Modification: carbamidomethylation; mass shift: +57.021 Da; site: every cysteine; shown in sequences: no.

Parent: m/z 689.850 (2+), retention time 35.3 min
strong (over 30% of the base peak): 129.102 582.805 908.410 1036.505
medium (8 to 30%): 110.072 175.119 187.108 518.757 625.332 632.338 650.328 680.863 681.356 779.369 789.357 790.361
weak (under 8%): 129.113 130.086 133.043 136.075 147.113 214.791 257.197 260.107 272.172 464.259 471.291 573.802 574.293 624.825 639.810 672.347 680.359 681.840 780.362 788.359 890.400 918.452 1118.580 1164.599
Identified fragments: y1 +R = 175.119; y4 +AFA = 464.259; y6 +GE = 650.328; y7 +E = 779.369; y8 +E = 908.410; y9 +K = 1036.505; y9++ = 518.757; y10 +K = 1164.599; y10++ = 582.805; y11++ +V = 632.338; b4 = 471.291; y8-H2O = 890.400; y10-H2O++ = 573.802; y10-NH3++ = 574.293; a2 = 187.108; int(KK) = 257.197; imm(R) = 129.113
Rank 1: DVKKEEGEAFAR (0.99)
Formula: C59H95N17O21 | Theoretical neutral mass: 1377.6888 Da | Cleavages seen: 8 of 11 | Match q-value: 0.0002 | Residues the ladder does not order: G7-E8, A9-A11

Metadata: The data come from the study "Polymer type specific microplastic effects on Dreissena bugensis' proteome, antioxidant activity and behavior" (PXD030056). The sample derives from Dreissena rostriformis bugensis. Sample conditions: material: digestive gland. The digestion used trypsin. Measurements were performed with Q Exactive HF-X as the instrument.